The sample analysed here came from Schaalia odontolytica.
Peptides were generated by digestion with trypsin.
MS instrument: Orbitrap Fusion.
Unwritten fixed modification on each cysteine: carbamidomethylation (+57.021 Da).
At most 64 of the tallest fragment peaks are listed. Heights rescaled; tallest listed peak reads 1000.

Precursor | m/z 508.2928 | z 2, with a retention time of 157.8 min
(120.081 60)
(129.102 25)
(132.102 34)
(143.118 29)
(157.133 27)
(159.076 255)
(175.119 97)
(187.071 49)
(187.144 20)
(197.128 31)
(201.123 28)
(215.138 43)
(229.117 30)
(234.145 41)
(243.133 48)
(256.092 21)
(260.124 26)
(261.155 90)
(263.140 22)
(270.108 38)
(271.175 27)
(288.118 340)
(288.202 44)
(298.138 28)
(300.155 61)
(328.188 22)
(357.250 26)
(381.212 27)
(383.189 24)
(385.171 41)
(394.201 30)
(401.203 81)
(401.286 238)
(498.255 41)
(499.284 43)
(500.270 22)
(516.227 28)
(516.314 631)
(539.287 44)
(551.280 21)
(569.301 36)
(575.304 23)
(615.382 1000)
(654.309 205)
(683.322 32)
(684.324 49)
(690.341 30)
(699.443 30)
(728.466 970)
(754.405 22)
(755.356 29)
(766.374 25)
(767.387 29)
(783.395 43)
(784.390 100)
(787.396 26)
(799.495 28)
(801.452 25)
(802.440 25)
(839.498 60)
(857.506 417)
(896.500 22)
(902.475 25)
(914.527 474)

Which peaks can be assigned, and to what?
175.119 [y1 +R], 288.202 [y2 +I], 401.286 [y3 +I], 516.314 [y4 +D], 615.382 [y5 +V], 728.466 [y6 +L], 857.506 [y7 +E], 914.527 [y8 +G], 159.076 [b2 +TG], 288.118 [b3 +E], 401.203 [b4 +L], 500.270 [b5 +V], 271.175 [y2-NH3], 839.498 [y7-H2O], 270.108 [b3-H2O], 383.189 [b4-H2O], 260.124 [a3], 499.284 [precursor-H2O++], 187.071 [internal GE], 201.123 [internal DI-CO], 215.138 [internal EL-CO], 229.117 [internal DI], 243.133 [internal EL], 300.155 [internal GEL], 328.188 [internal LVD]

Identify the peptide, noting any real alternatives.
TGELVDIIR [near certain]

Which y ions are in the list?
y1, y2, y3, y4, y5, y6, y7 and y8.